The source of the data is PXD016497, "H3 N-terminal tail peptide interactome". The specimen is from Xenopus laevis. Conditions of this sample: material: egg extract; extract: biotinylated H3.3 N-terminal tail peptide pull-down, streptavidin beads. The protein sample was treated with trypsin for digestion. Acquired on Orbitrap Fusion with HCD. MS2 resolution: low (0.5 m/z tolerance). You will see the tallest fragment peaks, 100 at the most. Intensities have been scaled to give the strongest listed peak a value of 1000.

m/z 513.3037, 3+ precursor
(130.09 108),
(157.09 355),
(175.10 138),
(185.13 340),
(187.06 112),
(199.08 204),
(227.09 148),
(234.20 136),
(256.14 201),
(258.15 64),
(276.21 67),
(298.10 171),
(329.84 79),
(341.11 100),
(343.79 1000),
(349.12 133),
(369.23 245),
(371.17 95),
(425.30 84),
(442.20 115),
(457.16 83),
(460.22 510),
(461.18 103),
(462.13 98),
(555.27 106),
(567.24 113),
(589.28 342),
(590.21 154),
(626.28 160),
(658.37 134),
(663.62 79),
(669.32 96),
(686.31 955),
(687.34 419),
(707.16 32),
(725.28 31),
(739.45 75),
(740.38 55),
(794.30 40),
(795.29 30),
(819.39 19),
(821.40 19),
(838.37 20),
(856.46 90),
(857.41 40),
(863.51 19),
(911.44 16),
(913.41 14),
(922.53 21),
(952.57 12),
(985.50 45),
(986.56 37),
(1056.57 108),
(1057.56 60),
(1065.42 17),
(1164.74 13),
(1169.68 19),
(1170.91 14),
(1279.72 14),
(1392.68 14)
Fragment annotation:
| m/z | ion |
|---|---|
| 175.10 | y1 |
| 276.21 | y2 |
| 460.22 | y4 |
| 589.28 | y5 |
| 686.31 | y6 |
| 343.79 | y6^2 |
| 856.46 | y8 |
| 985.50 | y9 |
| 1056.57 | y10 |
| 1169.68 | y11 |
| 185.13 | b2 |
| 256.14 | b3 |
| 369.23 | b4 |
| 739.45 | b8 |
| 258.15 | y2-H2O |
| 371.17 | y3-H2O |
| 442.20 | y4-H2O |
| 669.32 | y6-NH3 |
| 157.09 | a2 or y1-H2O |
| 461.18 | y4 M+1 |
| 590.21 | y5 M+1 |
| 687.34 | y6 M+1 |
| 857.41 | y8 M+1 |
| 1057.56 | y10 M+1 |
Possible sequences:
* AIAIIAEGIPEALTR 0.99
Molecular formula: C69H120N18O21
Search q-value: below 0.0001
Residues whose order the peaks leave open: A1-I2, A12-L13